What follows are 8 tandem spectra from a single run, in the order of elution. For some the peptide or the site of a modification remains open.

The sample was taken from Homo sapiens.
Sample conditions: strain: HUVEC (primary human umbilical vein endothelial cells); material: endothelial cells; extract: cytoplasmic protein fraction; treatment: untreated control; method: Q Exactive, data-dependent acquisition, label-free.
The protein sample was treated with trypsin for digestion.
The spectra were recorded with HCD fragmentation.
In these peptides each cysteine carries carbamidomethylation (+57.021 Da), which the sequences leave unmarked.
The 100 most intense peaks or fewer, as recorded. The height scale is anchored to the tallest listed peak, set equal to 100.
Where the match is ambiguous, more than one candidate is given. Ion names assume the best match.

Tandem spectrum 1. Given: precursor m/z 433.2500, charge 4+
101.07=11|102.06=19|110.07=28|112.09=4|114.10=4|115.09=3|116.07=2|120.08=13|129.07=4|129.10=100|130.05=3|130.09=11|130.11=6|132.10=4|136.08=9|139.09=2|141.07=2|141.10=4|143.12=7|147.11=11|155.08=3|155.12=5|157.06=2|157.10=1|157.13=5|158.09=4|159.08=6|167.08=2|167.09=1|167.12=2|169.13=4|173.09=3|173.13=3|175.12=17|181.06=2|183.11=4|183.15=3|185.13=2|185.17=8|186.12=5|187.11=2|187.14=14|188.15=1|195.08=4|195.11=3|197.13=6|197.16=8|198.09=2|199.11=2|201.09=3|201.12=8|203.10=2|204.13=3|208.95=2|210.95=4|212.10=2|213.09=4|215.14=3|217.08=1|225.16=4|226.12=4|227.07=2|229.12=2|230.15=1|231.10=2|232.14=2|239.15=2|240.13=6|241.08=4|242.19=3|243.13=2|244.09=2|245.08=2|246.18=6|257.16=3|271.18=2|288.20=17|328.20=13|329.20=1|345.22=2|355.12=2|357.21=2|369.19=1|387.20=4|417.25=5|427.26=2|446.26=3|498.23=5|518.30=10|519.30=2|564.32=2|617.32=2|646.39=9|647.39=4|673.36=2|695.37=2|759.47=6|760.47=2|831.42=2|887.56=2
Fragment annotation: Imm-Q at 101.07, Imm-E at 102.06, Imm-R-NH3 at 112.09, y1-NH3 at 158.09, y1 at 175.12, b2-NH3 at 225.16, b2 at 242.19, y2-NH3 at 271.18, y2 at 288.20, y3 at 417.25, y4 at 518.30, y4+i at 519.30, y9-NH3²⁺ at 564.32, y5 at 646.39, y5+i at 647.39, b6-H2O at 695.37, y6 at 759.47, y6+i at 760.47, y7 at 887.56
Candidate sequences:
- KLVEDQEKLKTELR as its M+1 isotope - 0.65
- KLVEDQ[+0.9840]EKLKTELR - 0.20
Likely co-fragmented peptide: KGAAVDGGKLDVGNAEVK/4 at m/z 432.74, with y1 at 147.11, b2 at 186.12, y2 at 246.18, b3 at 257.16, b4 at 328.20, b5 at 427.26, y4 at 446.26, y8 at 831.42

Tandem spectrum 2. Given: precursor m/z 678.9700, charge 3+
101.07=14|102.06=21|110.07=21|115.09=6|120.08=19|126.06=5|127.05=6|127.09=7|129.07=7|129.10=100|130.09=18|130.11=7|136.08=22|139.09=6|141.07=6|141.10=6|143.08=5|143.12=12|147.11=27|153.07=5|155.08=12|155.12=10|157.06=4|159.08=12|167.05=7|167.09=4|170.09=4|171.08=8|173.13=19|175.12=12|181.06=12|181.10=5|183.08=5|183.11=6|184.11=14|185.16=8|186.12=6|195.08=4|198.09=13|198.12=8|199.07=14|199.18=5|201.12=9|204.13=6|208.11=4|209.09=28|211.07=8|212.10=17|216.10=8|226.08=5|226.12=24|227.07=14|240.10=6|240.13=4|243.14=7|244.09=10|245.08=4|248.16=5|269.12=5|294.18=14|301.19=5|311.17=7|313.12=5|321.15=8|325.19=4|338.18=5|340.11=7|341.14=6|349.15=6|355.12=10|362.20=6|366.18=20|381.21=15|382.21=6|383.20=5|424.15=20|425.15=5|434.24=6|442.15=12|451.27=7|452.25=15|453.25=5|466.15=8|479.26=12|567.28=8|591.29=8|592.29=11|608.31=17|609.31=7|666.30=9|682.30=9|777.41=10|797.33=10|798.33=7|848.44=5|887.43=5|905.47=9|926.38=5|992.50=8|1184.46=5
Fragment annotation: Imm-E at 102.06, Imm-F at 120.08, y1-H2O at 129.10, y1-NH3 at 130.09, y1-H2O+i at 130.11, y1 at 147.11, b2-NH3 at 226.12, b2 at 243.14, y2 at 294.18, y3 at 381.21, y4-H2O at 434.24, y4 at 452.25, y5 at 567.28, b6-NH3 at 591.29, b6 at 608.31, b6+i at 609.31, y6 at 682.30, y7 at 797.33, y8 at 926.38
Candidate sequences:
- NKPGPNIESGN[+0.9840]EDDDASFK - 0.70
- NKPGPNIESGNEDDDASFK as its M+1 isotope - 0.20
- NKPGPN[+0.9840]IESGNEDDDASFK - 0.05

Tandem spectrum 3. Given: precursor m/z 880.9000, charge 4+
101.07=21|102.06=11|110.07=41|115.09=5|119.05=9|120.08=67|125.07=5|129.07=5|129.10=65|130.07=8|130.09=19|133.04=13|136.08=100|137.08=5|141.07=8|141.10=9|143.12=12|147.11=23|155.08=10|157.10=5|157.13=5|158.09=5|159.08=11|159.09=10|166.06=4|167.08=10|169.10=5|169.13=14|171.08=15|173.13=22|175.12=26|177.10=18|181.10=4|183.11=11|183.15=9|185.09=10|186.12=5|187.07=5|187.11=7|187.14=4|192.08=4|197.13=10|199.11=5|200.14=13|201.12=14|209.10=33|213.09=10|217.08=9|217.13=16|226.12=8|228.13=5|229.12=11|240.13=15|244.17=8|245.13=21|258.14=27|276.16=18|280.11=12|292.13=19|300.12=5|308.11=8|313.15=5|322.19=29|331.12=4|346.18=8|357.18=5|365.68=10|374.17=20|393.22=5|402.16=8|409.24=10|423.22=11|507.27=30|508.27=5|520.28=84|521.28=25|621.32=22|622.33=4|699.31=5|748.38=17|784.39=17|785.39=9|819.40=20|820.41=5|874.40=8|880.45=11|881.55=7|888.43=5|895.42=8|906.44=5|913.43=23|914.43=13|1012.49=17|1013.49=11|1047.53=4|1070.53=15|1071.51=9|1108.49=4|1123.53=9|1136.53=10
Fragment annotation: Imm-Q at 101.07, Imm-E at 102.06, Imm-H at 110.07, Imm-F at 120.08, internal GA at 129.07, y1-H2O at 129.10, y1-NH3 at 130.09, Imm-C(cam) at 133.04, Imm-Y at 136.08, Imm-Y+i at 137.08, internal AS-H2O at 141.07, y1 at 147.11, internal PS-CO at 157.10, internal AS at 159.08, internal PS-H2O at 167.08, internal VT-CO at 173.13, internal TP-H2O at 181.10, internal VT-H2O at 183.11, internal PS at 185.09, internal AD at 187.07, internal TP at 199.11, internal QV-CO at 200.14, internal VT at 201.12, b2 at 209.10, internal TD at 217.08, internal QV at 228.13, internal VE at 229.12, b5-H2O²⁺ at 245.13, y2-H2O at 258.14, y2 at 276.16, internal CF-CO at 280.11, internal YQ at 292.13, internal CF at 308.11, internal PSGA at 313.15, b3 at 322.19, internal TDN at 331.12, b7²⁺ at 346.18, internal QVE at 357.18, b8-H2O²⁺ at 365.68, internal PFE at 374.17, b4 at 393.22, internal TDNA at 402.16, y3 at 423.22, b5 at 507.27, b5+i at 508.27, y4 at 520.28, y4+i at 521.28, y5 at 621.32, y5+i at 622.33, b8 at 748.38, y6 at 784.39, y6+i at 785.39, b9 at 819.40, b9+i at 820.41, b10-H2O at 888.43, y7-H2O at 895.42, b10 at 906.44, y7 at 913.43, y7+i at 914.43, y8 at 1012.49, y8+i at 1013.49, y9-NH3 at 1123.53, b12 at 1136.53
Candidate sequences:
- AHIANPSGASTECFVTDNADGTYQVEYTPFEK as its M+1 isotope - 0.90
Modified residues: only the fixed ones
Order taken from the database: A1-H2, P6-S7, T11-E12, C13-Q24

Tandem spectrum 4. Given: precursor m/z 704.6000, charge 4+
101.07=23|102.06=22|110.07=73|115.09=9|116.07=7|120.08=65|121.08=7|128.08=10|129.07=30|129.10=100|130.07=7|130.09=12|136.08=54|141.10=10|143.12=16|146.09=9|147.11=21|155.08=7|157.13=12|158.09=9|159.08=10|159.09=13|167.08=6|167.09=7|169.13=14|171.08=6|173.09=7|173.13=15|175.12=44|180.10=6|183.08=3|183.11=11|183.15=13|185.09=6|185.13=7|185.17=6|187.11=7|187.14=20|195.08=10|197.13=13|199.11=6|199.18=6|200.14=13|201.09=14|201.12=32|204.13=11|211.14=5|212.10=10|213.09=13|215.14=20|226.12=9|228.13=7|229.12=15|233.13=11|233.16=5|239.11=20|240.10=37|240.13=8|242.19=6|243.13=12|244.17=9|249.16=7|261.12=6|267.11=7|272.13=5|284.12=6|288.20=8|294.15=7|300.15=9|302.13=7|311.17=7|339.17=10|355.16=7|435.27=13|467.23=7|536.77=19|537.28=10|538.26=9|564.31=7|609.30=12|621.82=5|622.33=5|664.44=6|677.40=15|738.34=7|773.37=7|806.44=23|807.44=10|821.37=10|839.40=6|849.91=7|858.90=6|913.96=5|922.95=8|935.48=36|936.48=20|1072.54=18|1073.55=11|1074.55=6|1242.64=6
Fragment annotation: a1 at 101.07, Imm-E at 102.06, Imm-H at 110.07, Imm-F at 120.08, Imm-F+i at 121.08, y1-NH3 at 158.09, y1 at 175.12, b2-H2O at 239.11, b2-NH3 at 240.10, internal EAA at 272.13, internal AET-H2O at 284.12, y2 at 288.20, internal VEA at 300.15, internal AET at 302.13, b3-NH3 at 339.17, y3 at 435.27, b4-H2O at 467.23, y8²⁺ at 536.77, y8²⁺+i at 537.28, b5-H2O at 538.26, y4 at 564.31, b6-H2O at 609.30, y10²⁺ at 621.82, y10²⁺+i at 622.33, y5 at 677.40, b7-H2O at 738.34, y6 at 806.44, y6+i at 807.44, b8-H2O at 839.40, y14-H2O²⁺ at 849.91, y14²⁺ at 858.90, y15-H2O²⁺ at 913.96, y15²⁺ at 922.95, y7 at 935.48, y7+i at 936.48, y8 at 1072.54, y8+i at 1073.55, y8+2i at 1074.55, y10 at 1242.64
Candidate sequences:
- QQVEAAETIKEETDGLHEELEFIR as its M+1 isotope - 0.90
Modified residues: none
Order taken from the database: Q1-I9, E11-D14, G15-L16

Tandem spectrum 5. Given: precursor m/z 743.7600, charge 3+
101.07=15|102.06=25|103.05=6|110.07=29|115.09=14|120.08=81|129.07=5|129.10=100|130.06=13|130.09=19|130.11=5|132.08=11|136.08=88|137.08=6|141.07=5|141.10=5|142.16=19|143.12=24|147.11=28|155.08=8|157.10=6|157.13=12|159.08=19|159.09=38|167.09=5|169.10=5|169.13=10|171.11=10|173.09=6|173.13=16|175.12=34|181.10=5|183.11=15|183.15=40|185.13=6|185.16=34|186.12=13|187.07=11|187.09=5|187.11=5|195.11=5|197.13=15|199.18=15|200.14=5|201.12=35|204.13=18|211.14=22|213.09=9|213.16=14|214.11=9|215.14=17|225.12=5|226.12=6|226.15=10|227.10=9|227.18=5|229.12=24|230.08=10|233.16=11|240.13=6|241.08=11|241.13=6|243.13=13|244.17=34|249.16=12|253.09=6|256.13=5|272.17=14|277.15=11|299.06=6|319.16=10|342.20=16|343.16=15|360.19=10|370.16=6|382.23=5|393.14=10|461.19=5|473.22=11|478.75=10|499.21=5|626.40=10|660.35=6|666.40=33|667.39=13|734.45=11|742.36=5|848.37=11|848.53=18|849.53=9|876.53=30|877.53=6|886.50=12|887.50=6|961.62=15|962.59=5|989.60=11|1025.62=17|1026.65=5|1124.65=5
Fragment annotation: Imm-E at 102.06, y1-H2O at 129.10, y1-NH3 at 130.09, y1-H2O+i at 130.11, Imm-Y at 136.08, Imm-Y+i at 137.08, a2 at 143.12, y1 at 147.11, b2 at 171.11, y2-H2O at 226.15, y2 at 244.17, b7²⁺ at 382.23, b6 at 666.40, y6 at 734.45, a8 at 848.53, a8+i at 849.53, b8 at 876.53, b8+i at 877.53, a9 at 961.62, b9 at 989.60
Candidate sequences:
- LGRPLEPILYNDILYTLPK as its M+1 isotope - 0.70
- LGRPLEPILYN[+0.9840]DILYTLPK - 0.20

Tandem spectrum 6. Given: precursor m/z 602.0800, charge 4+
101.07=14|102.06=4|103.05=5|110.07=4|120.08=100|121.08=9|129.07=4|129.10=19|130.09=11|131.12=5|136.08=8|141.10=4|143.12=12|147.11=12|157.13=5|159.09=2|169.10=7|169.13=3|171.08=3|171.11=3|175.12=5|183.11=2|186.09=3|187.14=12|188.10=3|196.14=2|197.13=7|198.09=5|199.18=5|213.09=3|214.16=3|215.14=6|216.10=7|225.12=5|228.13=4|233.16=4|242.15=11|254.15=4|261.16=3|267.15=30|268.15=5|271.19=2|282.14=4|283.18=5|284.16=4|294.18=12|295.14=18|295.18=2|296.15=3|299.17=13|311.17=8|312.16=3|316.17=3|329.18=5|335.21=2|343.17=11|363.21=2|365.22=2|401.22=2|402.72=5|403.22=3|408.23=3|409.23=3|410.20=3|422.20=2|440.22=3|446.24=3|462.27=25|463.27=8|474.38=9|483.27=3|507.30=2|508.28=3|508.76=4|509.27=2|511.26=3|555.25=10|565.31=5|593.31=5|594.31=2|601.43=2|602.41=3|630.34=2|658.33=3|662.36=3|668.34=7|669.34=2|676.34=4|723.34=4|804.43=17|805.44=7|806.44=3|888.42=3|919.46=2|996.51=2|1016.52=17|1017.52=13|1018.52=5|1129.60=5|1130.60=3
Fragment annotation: Imm-Q at 101.07, Imm-F at 120.08, Imm-F+i at 121.08, y1-H2O at 129.10, y1-NH3 at 130.09, internal PA-CO at 141.10, internal GI-CO at 143.12, y1 at 147.11, internal PA at 169.10, internal GI at 171.11, y3²⁺ at 183.11, internal QG at 186.09, internal TI-CO at 187.14, internal NT-CO at 188.10, internal TI-H2O at 197.13, internal NT-H2O at 198.09, internal PD at 213.09, internal LQ-CO at 214.16, internal TI at 215.14, internal NT at 216.10, internal LN at 228.13, internal FL-CO at 233.16, internal LQ at 242.15, internal FL at 261.16, a2 at 267.15, a2+i at 268.15, y2 at 294.18, b2 at 295.14, y2+i at 295.18, b2+i at 296.15, internal LQG at 299.17, internal LNT-H2O at 311.17, internal PAF at 316.17, internal LNT at 329.18, internal DAR at 343.17, y3 at 365.22, y7²⁺ at 402.72, y7²⁺+i at 403.22, b3 at 408.23, internal FLQG at 446.24, y4 at 462.27, y4+i at 463.27, y9²⁺ at 508.76, y9²⁺+i at 509.27, internal PDARD at 555.25, y10²⁺ at 565.31, b5 at 593.31, b5+i at 594.31, y7 at 804.43, y7+i at 805.44, y7+2i at 806.44, y8 at 919.46, y9 at 1016.52, y9+i at 1017.52, y9+2i at 1018.52, y10 at 1129.60, y10+i at 1130.60
Candidate sequences:
- FFLQGIQLNTILPDARDPAFK as its M+1 isotope - 0.55
- FFLQGIQLN[+0.9840]TILPDARDPAFK - 0.20
- FFLQGIQ[+0.9840]LNTILPDARDPAFK - 0.10

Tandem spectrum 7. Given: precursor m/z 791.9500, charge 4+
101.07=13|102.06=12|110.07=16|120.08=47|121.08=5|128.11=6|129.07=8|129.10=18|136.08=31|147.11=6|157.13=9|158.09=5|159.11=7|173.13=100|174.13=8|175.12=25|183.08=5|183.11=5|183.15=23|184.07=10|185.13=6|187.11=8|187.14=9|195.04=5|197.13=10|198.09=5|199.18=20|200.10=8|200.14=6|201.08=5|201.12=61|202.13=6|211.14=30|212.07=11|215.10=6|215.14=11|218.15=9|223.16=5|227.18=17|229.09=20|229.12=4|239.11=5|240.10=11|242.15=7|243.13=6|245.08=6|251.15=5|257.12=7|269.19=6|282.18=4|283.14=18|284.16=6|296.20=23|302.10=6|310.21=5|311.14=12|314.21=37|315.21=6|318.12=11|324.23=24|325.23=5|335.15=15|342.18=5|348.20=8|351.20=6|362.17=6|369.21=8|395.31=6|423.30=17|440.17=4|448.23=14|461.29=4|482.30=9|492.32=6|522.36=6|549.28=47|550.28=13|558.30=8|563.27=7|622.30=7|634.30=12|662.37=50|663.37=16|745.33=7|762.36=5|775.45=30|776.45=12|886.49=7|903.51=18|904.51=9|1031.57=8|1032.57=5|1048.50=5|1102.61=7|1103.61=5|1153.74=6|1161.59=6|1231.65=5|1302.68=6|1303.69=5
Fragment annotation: Imm-Q at 101.07, Imm-E at 102.06, y1-NH3 at 158.09, a2 at 173.13, a2+i at 174.13, y1 at 175.12, b2-H2O at 183.11, b2 at 201.12, b2+i at 202.13, internal SVP at 284.16, b3-H2O at 296.20, internal VPL at 310.21, b3 at 314.21, b3+i at 315.21, y2-NH3 at 318.12, internal PLL at 324.23, internal PLL+i at 325.23, y2 at 335.15, internal VPLL at 423.30, y3 at 448.23, internal PLLVV at 522.36, y4 at 549.28, y4+i at 550.28, y5 at 662.37, y5+i at 663.37, y6 at 775.45, y6+i at 776.45, y7-NH3 at 886.49, y7 at 903.51, y7+i at 904.51, y8 at 1031.57, y8+i at 1032.57, y9 at 1102.61, y9+i at 1103.61, y10 at 1231.65, y11 at 1302.68, y11+i at 1303.69
Candidate sequences:
- SILLSVPLLVVDNKQEIAEAQQLITICR as its M+1 isotope - 0.85
Modified residues: only the fixed ones
Order taken from the database: S1-I2, L4-I17

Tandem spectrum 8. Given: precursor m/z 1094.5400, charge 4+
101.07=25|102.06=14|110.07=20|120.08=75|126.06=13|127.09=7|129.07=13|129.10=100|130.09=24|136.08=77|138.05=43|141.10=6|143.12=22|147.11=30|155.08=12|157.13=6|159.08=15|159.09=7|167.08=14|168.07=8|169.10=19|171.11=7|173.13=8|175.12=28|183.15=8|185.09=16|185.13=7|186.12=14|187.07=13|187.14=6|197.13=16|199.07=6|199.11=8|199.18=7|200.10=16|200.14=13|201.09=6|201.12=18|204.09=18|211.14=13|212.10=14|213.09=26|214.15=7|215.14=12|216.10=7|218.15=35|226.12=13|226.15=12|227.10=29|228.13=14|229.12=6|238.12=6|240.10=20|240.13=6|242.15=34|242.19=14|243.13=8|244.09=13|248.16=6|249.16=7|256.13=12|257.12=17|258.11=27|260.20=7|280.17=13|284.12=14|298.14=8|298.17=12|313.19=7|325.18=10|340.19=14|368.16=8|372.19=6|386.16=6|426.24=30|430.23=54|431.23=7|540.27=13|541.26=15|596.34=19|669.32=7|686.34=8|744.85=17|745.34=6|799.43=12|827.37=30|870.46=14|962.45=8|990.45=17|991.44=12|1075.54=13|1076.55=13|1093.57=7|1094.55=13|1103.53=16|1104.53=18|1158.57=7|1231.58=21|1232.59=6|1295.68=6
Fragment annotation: Imm-Q at 101.07, Imm-E at 102.06, Imm-F at 120.08, y1-H2O at 129.10, y1-NH3 at 130.09, Imm-Y at 136.08, y1 at 147.11, y2-H2O at 200.14, y2-NH3 at 201.12, b4-NH3²⁺ at 212.10, y2 at 218.15, internal LPS-H2O at 280.17, internal GPE at 284.12, internal APE at 298.14, internal LPS at 298.17, internal QAL at 313.19, internal PEI at 340.19, internal QQE-H2O at 368.16, internal QQE at 386.16, internal PSLQ at 426.24, y4 at 430.23, y4+i at 431.23, y5-H2O at 540.27, y5-NH3 at 541.26, internal PSLQVA at 596.34, y6-NH3 at 669.32, y6 at 686.34, b12²⁺ at 744.85, b12²⁺+i at 745.34, y7 at 799.43, b7 at 827.37, y8 at 870.46, a8 at 962.45, b8 at 990.45, b8+i at 991.44, a9 at 1075.54, a9+i at 1076.55, b9 at 1103.53, b9+i at 1104.53, y10 at 1158.57, b10 at 1231.58, b10+i at 1232.59
Candidate sequences:
- RGPECVQYLQQEYLPSLQVAPEIIQ[+0.9840]EFCQALQQPDAK - 0.35
- RGPECVQYLQQEYLPSLQ[+0.9840]VAPEIIQEFCQALQQPDAK - 0.30
- RGPECVQYLQQEYLPSLQVAPEIIQEFCQALQQPDAK as its M+1 isotope - 0.15